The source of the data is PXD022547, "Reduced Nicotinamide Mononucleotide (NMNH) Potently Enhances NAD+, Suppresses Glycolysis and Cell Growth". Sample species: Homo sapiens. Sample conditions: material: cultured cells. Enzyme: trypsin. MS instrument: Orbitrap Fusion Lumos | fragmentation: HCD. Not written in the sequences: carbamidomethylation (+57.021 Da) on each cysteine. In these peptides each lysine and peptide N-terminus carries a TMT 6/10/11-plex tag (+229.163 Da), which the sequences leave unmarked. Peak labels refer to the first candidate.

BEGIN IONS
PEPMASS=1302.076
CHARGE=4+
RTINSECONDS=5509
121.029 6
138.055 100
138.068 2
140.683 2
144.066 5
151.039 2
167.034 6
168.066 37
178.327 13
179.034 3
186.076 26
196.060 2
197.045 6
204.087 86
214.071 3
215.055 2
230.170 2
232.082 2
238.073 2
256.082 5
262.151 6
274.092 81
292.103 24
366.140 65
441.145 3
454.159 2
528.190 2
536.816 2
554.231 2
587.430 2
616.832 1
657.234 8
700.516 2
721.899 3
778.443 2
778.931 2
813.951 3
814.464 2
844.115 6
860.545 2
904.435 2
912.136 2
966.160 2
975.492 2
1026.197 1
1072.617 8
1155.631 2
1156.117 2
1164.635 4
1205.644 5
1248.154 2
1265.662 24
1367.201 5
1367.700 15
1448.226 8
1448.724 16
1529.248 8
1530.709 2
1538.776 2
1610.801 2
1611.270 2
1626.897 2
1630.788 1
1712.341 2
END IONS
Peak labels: {"oxonium HexNAc fragment": 138.055, "oxonium HexNAc fragment": 144.066, "oxonium HexNAc-2H2O": 168.066, "oxonium HexNAc-H2O": 186.076, "oxonium HexNAc": 204.087, "tag ion": 230.170, "y2": 262.151, "oxonium NeuAc-H2O": 274.092, "oxonium NeuAc": 292.103, "oxonium HexHexNAc": 366.140, "oxonium Hex2HexNAc": 528.190, "b5++": 536.816, "b1": 587.430, "b6++": 616.832, "oxonium HexHexNAcNeuAc": 657.234, "b2": 700.516, "b8++": 721.899, "b9++": 778.443, "b10++": 813.951, "Y1+++": 844.115, "b3": 860.545, "b5": 1072.617, "Y1++": 1265.662, "Y2++": 1367.201, "Y3++": 1448.226, "Y3++ 13C": 1448.724, "b10": 1626.897}
Best hit: KLCPDCPLLAPLNDSR with an N-glycan of about 2878 Da, composition not settled
Confidence: good, 90%
Measured neutral mass: 5204.275 Da